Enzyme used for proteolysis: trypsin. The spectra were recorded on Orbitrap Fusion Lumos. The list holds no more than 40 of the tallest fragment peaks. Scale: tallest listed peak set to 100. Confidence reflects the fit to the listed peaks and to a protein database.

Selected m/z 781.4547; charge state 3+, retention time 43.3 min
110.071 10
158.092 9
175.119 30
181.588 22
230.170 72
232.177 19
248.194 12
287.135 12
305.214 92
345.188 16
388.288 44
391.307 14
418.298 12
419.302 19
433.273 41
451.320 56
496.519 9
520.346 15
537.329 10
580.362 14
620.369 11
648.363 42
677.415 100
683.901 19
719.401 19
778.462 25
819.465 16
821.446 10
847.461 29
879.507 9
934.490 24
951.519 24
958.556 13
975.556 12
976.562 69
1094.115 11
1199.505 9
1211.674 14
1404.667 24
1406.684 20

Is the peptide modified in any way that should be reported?
Yes, the peptide carries a TMTpro tag on the N-terminus, a TMTpro tag on K7 and a TMTpro tag on K13.

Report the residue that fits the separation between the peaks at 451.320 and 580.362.
The step is 129.042; glutamate (E) has residue mass 129.043 and matches it.

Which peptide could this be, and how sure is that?
(+304.21)-QSQAQSK(+304.21)PTTPEK(+304.21) (prob. 99%)

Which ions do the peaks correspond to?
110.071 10 ?
158.092 9 ?
175.119 30 ?
181.588 22 ?
230.170 72 ?
232.177 19 ?
248.194 12 ?
287.135 12 int. SQA
305.214 92 whole tag
345.188 16 ?
388.288 44 ?
391.307 14 ?
418.298 12 ?
419.302 19 ?
433.273 41 b1
451.320 56 y1
496.519 9 ?
520.346 15 ?
537.329 10 ?
580.362 14 y2
620.369 11 a3
648.363 42 b3
677.415 100 y3
683.901 19 b7^2+
719.401 19 b4
778.462 25 y4
819.465 16 a5
821.446 10 ?
847.461 29 b5
879.507 9 y5
934.490 24 b6
951.519 24 ?
958.556 13 y6-H2O
975.556 12 ?
976.562 69 y6
1094.115 11 ?
1199.505 9 ?
1211.674 14 ?
1404.667 24 ?
1406.684 20 ?

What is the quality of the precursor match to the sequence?
Error 0.0 ppm vs. calculated m/z 781.4547.